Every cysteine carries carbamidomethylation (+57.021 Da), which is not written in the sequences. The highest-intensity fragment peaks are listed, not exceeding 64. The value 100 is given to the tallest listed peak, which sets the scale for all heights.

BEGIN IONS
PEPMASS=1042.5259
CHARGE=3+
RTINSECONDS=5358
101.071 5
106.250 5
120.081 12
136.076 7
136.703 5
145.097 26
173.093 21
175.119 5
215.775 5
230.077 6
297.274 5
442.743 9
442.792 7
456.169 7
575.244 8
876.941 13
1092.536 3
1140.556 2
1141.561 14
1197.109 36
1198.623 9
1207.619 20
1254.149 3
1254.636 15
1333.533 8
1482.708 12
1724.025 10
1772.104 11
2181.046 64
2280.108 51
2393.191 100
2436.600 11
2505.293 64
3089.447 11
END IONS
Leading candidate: TAADNFILVSNLDRLCDAEYEVLAGLSR
Probability: 0.90
Runners-up: none in contention
Molecular formula: C135H217N37O46S | Calculated mass: 3124.5499 Da | Mass error: +1.9 ppm | Intensity explained: 65% | Backbone bonds with an ion: 8 of 27
Marked peaks:
120.081	F immonium
136.076	Y immonium
145.097	a2
173.093	b2
175.119	y1
230.077	DN internal
456.169	b5-NH3
1140.556	y20++
1141.561	b20++
1197.109	y21++
1207.619	y11
1482.708	y13
2181.046	y19
2280.108	y20
2393.191	y21

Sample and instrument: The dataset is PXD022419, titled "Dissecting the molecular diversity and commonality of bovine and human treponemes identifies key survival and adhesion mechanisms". The sample: material: cell pellet. Digestion of the proteins employed trypsin. These spectra were measured on Q Exactive.